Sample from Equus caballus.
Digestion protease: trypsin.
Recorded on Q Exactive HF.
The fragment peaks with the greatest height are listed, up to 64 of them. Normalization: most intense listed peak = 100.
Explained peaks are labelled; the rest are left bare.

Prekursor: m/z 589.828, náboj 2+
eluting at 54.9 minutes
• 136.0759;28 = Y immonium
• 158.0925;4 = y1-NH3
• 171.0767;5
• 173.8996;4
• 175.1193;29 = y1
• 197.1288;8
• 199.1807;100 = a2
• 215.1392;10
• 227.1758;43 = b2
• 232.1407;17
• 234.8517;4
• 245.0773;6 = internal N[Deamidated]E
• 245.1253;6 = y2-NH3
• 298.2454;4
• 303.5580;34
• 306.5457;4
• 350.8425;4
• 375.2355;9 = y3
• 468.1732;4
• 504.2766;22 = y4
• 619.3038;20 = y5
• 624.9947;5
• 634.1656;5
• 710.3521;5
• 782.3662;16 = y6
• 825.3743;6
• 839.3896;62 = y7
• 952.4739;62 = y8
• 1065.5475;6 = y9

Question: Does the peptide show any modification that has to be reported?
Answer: Yes, the peptide carries deamidation on N6.

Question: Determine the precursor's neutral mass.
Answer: The expression (m/z − 1.00728) × 2 evaluates to 1177.641 Da.

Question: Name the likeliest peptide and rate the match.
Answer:
#1 LLLGYN[Deamidated]EISR, probability 99%

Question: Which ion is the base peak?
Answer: m/z 199.1807 is assigned as a2, that is, the first 2 residues (LL), charge 1+, minus CO.

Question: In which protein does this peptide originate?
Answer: Osteomodulin (OMD, F6ZRQ3), residues 167 to 176.

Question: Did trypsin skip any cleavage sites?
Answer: No missed cleavages.

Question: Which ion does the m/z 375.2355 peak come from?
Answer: The ion y3 accounts for m/z 375.2355: the last 3 residues (ISR), charge 1+.